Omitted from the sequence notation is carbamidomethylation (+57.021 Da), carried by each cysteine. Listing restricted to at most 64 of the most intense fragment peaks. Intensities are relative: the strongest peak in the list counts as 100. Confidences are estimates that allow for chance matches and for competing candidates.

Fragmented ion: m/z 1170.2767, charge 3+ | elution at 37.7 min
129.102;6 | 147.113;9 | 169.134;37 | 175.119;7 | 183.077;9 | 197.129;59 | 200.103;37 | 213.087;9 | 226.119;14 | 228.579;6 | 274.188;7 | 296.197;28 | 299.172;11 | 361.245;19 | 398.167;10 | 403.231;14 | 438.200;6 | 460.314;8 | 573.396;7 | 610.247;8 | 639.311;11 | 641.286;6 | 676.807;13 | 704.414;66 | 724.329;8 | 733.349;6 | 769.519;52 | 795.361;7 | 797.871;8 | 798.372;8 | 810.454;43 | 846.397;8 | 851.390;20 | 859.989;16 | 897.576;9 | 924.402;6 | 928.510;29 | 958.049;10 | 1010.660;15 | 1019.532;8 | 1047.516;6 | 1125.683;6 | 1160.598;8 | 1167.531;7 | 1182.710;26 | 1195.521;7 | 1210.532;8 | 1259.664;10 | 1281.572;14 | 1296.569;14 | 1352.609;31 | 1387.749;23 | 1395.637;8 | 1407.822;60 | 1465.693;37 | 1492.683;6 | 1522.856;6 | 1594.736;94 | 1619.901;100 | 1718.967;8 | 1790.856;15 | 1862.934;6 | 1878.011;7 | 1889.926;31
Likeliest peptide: AQVTGDVEASHDAALEPVVPDPQGDLQPVLVTLK (prob. 0.99)
Error: -0.4 ppm; Share of listed intensity explained: 82%; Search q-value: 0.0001; Protein match: Pericentrin (PCNT, O95613); Organism: Homo sapiens; Measured neutral mass: 3507.808 Da
Peak identities:
| m/z | ion |
|---|---|
| 129.102 | y1-H2O+ |
| 147.113 | y1+ |
| 169.134 | internal PV-CO |
| 183.077 | b2-NH3+ |
| 197.129 | internal PV |
| 200.103 | b2+ |
| 213.087 | internal PD |
| 226.119 | internal PQ |
| 296.197 | internal PVV |
| 299.172 | b3+ |
| 361.245 | y3+ |
| 398.167 | internal DPQG |
| 438.200 | internal PDPQ |
| 460.314 | y4+ |
| 573.396 | y5+ |
| 610.247 | internal PDPQGD |
| 639.311 | internal PQGDLQ |
| 641.286 | b13++ |
| 676.807 | b14++ |
| 704.414 | y13++ |
| 733.349 | b15++ |
| 769.519 | y7+ |
| 797.871 | b16++ |
| 798.372 | b16++ 13C |
| 810.454 | y15++ |
| 846.397 | b17++ |
| 859.989 | y16++ |
| 897.576 | y8+ |
| 958.049 | y18++ |
| 1010.660 | y9+ |
| 1125.683 | y10+ |
| 1182.710 | y11+ |
| 1210.532 | b12+ |
| 1281.572 | b13+ |
| 1352.609 | b14+ |
| 1407.822 | y13+ |
| 1465.693 | b15+ |
| 1522.856 | y14+ |
| 1594.736 | b16+ |
| 1619.901 | y15+ |
| 1718.967 | y16+ |
| 1790.856 | b18+ |
| 1889.926 | b19+ |

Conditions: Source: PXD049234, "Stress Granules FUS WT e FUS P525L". Organism: Homo sapiens. Conditions of this sample: material: stress granule immunoprecipitate; genotype: FUS wild type; treatment: anti-GFP pull-down (GFP-G3BP1); stress: sodium arsenite 0.5 mM. Protease used: trypsin. Recorded with HCD fragmentation (instrument: Orbitrap Exploris 480).